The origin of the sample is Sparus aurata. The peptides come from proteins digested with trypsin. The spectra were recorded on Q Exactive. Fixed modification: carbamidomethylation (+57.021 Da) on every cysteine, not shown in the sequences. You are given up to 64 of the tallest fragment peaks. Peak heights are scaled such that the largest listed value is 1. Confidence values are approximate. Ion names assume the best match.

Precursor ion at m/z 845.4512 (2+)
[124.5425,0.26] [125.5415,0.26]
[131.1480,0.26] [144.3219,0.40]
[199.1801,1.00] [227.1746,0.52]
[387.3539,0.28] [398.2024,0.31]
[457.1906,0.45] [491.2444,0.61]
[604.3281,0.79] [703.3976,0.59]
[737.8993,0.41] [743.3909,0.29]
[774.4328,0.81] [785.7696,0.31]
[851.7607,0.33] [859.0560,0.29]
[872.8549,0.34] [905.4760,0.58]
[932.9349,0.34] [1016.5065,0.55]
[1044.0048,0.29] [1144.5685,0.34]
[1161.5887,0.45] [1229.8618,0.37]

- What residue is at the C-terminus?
  It is lysine (K).

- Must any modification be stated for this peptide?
  No reportable modification.

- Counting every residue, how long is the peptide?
  Number of residues: 15.

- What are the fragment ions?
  {"a2": 199.1801, "y7": 774.4328, "y5": 604.3281, "y4": 491.2444, "y6": 703.3976, "y8": 905.4760, "y9-NH3": 1016.5065, "b2": 227.1746, "y10": 1161.5887, "y10-NH3": 1144.5685}

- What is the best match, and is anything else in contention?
  ILSSQQQMAVLDQTK (confidence 90%)

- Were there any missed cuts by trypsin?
  Zero missed sites.